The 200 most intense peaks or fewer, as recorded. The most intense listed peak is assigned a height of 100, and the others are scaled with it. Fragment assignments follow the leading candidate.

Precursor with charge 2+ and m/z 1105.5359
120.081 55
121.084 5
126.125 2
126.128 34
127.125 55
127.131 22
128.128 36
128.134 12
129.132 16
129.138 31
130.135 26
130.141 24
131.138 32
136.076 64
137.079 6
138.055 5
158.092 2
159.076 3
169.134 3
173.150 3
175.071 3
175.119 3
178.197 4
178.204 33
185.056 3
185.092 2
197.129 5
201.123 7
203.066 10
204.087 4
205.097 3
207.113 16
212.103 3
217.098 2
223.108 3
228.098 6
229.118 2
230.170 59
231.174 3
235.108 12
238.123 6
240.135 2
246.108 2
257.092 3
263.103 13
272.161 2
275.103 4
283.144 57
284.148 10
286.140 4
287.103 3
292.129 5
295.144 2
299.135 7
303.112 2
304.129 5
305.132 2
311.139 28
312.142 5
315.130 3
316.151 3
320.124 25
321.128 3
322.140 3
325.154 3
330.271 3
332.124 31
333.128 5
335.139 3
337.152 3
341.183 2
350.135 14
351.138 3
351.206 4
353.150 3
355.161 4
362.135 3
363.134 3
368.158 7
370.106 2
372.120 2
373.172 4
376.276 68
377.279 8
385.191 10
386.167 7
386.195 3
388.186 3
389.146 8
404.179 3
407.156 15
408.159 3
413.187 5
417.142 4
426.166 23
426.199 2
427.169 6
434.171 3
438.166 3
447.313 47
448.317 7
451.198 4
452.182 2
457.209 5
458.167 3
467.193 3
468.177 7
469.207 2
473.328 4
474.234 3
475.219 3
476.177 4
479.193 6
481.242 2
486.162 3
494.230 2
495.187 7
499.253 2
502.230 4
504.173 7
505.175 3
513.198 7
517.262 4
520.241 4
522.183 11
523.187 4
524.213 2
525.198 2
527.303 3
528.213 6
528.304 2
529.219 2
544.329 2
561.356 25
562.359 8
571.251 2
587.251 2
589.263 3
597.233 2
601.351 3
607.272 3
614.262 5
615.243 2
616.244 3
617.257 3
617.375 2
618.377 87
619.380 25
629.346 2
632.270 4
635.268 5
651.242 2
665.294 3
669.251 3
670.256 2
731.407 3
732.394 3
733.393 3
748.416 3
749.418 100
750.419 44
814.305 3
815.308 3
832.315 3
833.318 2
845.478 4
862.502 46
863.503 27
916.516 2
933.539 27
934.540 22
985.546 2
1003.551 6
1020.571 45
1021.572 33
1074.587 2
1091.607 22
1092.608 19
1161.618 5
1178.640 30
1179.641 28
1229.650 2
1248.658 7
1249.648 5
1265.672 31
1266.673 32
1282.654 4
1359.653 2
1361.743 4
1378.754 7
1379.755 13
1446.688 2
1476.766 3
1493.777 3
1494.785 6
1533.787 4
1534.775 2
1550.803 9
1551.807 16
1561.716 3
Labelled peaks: 120.081 [imm(F)]; 121.084 [imm(F) 13C]; 126.125 [reporter ion]; 126.128 [reporter ion]; 127.125 [reporter ion]; 127.131 [reporter ion]; 128.128 [reporter ion]; 128.134 [reporter ion]; 129.132 [reporter ion]; 129.138 [reporter ion]; 130.135 [reporter ion]; 130.141 [reporter ion]; 131.138 [reporter ion]; 136.076 [imm(Y)]; 137.079 [imm(Y) 13C]; 159.076 [int SA]; 175.071 [int SS]; 185.056 [int DS-H2O]; 201.123 [int LS]; 203.066 [int DS]; 205.097 [int FG]; 207.113 [int SF-CO]; 217.098 [int SF-H2O]; 228.098 [int SSA-H2O]; 229.118 [int DL]; 230.170 [cleaved tag]; 231.174 [cleaved tag 13C]; 235.108 [int SF]; 246.108 [int SSA]; 263.103 [int FD]; 272.161 [int SAI]; 283.144 [a2]; 284.148 [a2 13C]; 286.140 [int GDL]; 292.129 [int SFG]; 303.112 [int MGN]; 311.139 [b2]; 312.142 [b2 13C]; 316.151 [int DLS]; 320.124 [int FGD]; 321.128 [int FGD 13C]; 332.124 [int FDS-H2O]; 333.128 [int FDS-H2O 13C]; 350.135 [int FDS]; 351.138 [int FDS 13C]; 373.172 [int GDLS]; 376.276 [y1]; 377.279 [y1 13C]; 407.156 [int DSFG]; 408.159 [int DSFG 13C]; 426.166 [b3]; 427.169 [b3 13C]; 447.313 [y2]; 448.317 [y2 13C]; 495.187 [b4-H2O]; 513.198 [b4]; 544.329 [y3-NH3]; 561.356 [y3]; 562.359 [y3 13C]; 601.351 [y4-NH3]; 618.377 [y4]; 619.380 [y4 13C]; 732.394 [y5-NH3]; 733.393 [y5-NH3 13C]; 749.418 [y5]; 750.419 [y5 13C]; 814.305 [b7-H2O]; 815.308 [b7-H2O 13C]; 832.315 [b7]; 833.318 [b7 13C]; 845.478 [y6-NH3]; 862.502 [y6]; 863.503 [y6 13C]; 916.516 [y7-NH3]; 933.539 [y7]; 934.540 [y7 13C]; 1003.551 [y8-NH3]; 1020.571 [y8]; 1021.572 [y8 13C]; 1074.587 [y9-NH3]; 1091.607 [y9]; 1092.608 [y9 13C]; 1161.618 [y10-NH3]; 1178.640 [y10]; 1179.641 [y10 13C]; 1265.672 [y11]; 1266.673 [y11 13C]; 1378.754 [y12]; 1476.766 [y13-NH3]; 1493.777 [y13]; 1494.785 [y13 13C]; 1533.787 [y14-NH3]; 1550.803 [y14]; 1551.807 [y14 13C]
Shortlist:
1. YFDSFGDLSSASAIMGNAK[TMT6plex] | 99%
PTMs: a TMT 6/10/11-plex tag on K19
Calculated mass: 2209.0564 Da
Precursor mass error: +0.4 ppm
Backbone bonds with an ion: 17 of 18
Neutral mass: 2209.057 Da

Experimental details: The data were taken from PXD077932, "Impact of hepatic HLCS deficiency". Sample organism: Mus musculus. The sample: run type: fraction series; material: liver; genotype: Hlcs floxed; time: 24 h fasted; tmt mix: eGFP-injected control and iCre-injected Hlcs liver knockout; fraction: 5. Enzyme used for proteolysis: trypsin. Recorded with HCD fragmentation (instrument: Orbitrap Fusion Lumos).